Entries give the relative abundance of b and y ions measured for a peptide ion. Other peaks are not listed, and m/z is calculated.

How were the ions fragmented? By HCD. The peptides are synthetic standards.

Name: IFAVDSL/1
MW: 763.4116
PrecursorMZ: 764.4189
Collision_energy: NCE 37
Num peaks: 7
219.134 12 y2
261.160 90 b2
332.197 100 b3
334.161 6 y3
431.265 4 b4
504.266 2 y5
546.292 3 b5

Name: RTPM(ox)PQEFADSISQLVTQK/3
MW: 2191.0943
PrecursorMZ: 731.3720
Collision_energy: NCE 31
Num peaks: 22
147.113 22 y1
178.108 2 b3(2+)
275.171 11 y2
364.181 5 b6(2+)
376.219 66 y3
402.235 4 y7(2+)
428.703 20 b7(2+)
475.287 25 y4
502.244 100 b4
537.755 25 b9(2+)
588.372 18 y5
638.785 13 b11(2+)
716.430 16 y6
727.356 16 b6
802.872 4 b14(2+)
803.462 80 y7
856.398 27 b7
908.949 30 b16(2+)
916.546 17 y8
1074.504 10 b9
1118.605 23 y10
1276.563 11 b11

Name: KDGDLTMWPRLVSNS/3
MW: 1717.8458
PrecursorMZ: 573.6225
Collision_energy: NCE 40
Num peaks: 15
106.050 100 y1
220.093 14 y2
244.129 28 b2
301.151 9 b3
416.178 42 b4
529.262 26 b5
600.795 30 b10(2+)
630.309 33 b6
657.337 12 b11(2+)
675.378 7 y6
750.387 5 b13(2+)
761.350 30 b7
772.431 63 y7
947.429 7 b8
958.510 9 y8

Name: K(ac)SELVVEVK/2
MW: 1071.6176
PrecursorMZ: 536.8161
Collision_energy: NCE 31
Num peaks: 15
147.113 40 y1
246.181 73 y2
258.145 73 b2
375.224 40 y3
387.187 56 b3
474.292 65 y4
500.271 27 b4
573.361 50 y5
599.340 20 b5
686.445 48 y6
698.408 9 b6
815.487 90 y7
827.451 9 b7
902.519 100 y8
926.519 2 b8

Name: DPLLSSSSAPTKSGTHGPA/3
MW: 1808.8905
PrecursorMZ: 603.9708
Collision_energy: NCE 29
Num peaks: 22
187.108 26 y2
213.087 24 b2
244.129 13 y3
326.171 65 b3
381.188 6 y4
439.255 19 b4
476.746 14 y10(2+)
512.265 5 y11(2+)
526.287 5 b5
539.257 3 y6
555.781 7 y12(2+)
599.297 11 y13(2+)
626.289 8 y7
642.813 25 y14(2+)
686.329 100 y15(2+)
742.871 61 y16(2+)
754.384 4 y8
799.413 15 y17(2+)
855.432 3 y9
952.485 27 y10
1023.522 3 y11
1110.554 3 y12

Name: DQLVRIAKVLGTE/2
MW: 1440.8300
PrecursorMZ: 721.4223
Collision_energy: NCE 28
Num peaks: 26
148.060 66 y1
244.093 74 b2
249.108 48 y2
306.130 27 y3
357.177 39 b3
419.214 53 y4
456.245 10 b4
462.785 18 b8(2+)
512.319 71 b9(2+)
518.282 29 y5
568.861 66 b10(2+)
597.372 19 b11(2+)
599.880 13 y11(2+)
612.346 18 b5
646.377 19 y6
647.896 37 b12(2+)
663.909 100 y12(2+)
725.430 21 b6
796.468 90 b7
924.562 81 b8
986.599 11 y9
1023.631 97 b9
1085.668 8 y10
1136.715 32 b10
1193.736 18 b11
1198.752 16 y11

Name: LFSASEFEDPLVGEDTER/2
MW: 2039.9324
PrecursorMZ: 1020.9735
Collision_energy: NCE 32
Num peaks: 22
175.119 10 y1
261.160 15 b2
304.162 3 y2
348.192 9 b3
405.209 16 y3
419.229 1 b4
506.261 2 b5
520.236 9 y4
635.304 3 b6
649.279 3 y5
706.300 45 y6
805.369 13 y7
918.453 3 y8
1015.505 100 y9
1026.442 2 b9
1130.532 21 y10
1259.575 15 y11
1406.643 18 y12
1535.686 6 y13
1622.718 9 y14
1693.755 2 y15
1780.787 3 y16

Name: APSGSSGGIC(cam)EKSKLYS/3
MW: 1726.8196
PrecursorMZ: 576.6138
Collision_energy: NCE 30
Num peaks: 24
106.050 8 y1
169.097 37 b2
256.129 12 b3
269.113 23 y2
313.151 8 b4
382.197 2 y3
400.183 4 b5
507.750 12 y8(2+)
510.292 2 y4
592.803 4 y10(2+)
597.324 8 y5
601.258 10 b8
621.313 15 y11(2+)
664.829 15 y12(2+)
673.822 4 b14(2+)
708.345 13 y13(2+)
714.342 13 b9
725.419 6 y6
730.364 6 b15(2+)
736.856 40 y14(2+)
780.372 100 y15(2+)
828.898 13 y16(2+)
854.462 6 y7
1014.492 13 y8

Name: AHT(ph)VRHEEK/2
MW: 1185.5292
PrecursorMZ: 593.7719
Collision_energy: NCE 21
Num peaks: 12
147.113 28 y1
209.103 100 b2
276.155 65 y2
390.117 69 b3
489.724 34 y7(2+)
520.719 94 b8(2+)
542.257 40 y4
698.358 81 y5
797.426 85 y6
911.388 62 b7
978.440 97 y7
1040.431 30 b8

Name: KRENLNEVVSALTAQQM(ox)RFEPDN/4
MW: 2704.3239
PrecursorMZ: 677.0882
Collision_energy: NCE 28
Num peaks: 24
133.061 24 y1
248.088 5 y2
345.140 43 y3
442.733 4 b7(2+)
474.183 1 y4
492.267 14 b8(2+)
528.289 2 b4
541.801 8 b9(2+)
585.317 5 b10(2+)
620.836 21 b11(2+)
677.378 100 b12(2+)
695.701 5 b18(3+)
727.902 12 b13(2+)
755.416 3 b6
763.420 7 b14(2+)
787.737 4 b20(3+)
827.450 5 b15(2+)
858.431 3 b22(3+)
884.458 5 b7
891.479 3 b16(2+)
983.527 3 b8
1052.447 3 y8
1082.595 2 b9
1240.664 2 b11